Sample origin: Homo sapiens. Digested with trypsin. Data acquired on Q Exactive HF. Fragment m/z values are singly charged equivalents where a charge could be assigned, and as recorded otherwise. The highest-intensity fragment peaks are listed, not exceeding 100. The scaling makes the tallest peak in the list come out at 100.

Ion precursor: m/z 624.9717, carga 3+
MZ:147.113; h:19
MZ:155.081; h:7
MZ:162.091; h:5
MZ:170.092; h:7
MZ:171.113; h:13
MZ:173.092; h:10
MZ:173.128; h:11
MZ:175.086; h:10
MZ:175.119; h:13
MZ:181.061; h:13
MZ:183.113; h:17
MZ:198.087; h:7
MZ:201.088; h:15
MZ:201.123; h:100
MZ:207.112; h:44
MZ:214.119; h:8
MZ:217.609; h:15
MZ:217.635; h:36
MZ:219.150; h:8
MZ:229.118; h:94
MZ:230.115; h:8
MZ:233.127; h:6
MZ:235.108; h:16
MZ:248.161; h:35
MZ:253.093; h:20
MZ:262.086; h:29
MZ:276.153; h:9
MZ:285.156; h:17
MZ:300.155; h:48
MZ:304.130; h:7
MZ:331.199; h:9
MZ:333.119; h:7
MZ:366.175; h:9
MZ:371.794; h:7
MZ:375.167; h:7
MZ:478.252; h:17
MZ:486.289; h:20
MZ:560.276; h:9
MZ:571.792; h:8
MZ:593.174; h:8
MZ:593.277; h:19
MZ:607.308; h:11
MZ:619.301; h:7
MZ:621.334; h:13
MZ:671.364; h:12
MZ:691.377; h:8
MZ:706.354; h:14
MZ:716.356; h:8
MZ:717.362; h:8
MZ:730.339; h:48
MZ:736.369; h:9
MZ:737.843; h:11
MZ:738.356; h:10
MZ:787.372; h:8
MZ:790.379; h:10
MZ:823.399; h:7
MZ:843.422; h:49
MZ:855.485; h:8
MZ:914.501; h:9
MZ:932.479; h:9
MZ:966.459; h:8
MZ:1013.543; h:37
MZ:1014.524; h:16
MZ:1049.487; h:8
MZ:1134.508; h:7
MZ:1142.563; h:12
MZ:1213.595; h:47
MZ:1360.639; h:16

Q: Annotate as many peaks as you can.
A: {"201.123": "a(2)", "229.118": "b(2)", "843.422": "y(7)", "300.155": "b(3)", "730.339": "y(6)", "1213.595": "y(11)", "1013.543": "y(9)", "248.161": "y(2)", "262.086": "int. NM[+15.9949]", "253.093": "int. HD", "593.277": "y(5)", "147.113": "y(1)", "285.156": "int. AVN", "478.252": "y(4)", "1360.639": "y(12)", "201.088": "int. EA", "171.113": "int. AV", "1142.563": "y(10)", "607.308": "y(11) 2+", "737.843": "y(13) 2+", "173.092": "int. EA-CO", "366.175": "int. IHD", "571.792": "y(10) 2+", "214.119": "int. VN", "787.372": "y(14) 2+", "619.301": "precursor-NH3 3+"}

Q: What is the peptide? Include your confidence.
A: VEAVNM[+15.9949]AEGIIHDTETK
Posterior probability: 99%

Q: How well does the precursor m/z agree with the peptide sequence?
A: Taking 624.9718 as the calculated m/z, the error equals -0.1 ppm.

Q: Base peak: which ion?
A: At m/z 201.123 the ion is a(2), which denotes the first 2 residues (VE), charge 1+, minus CO.

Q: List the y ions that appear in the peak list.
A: y1, y2, y4, y5, y6, y7, y9, y10, y11, y12, y13 and y14.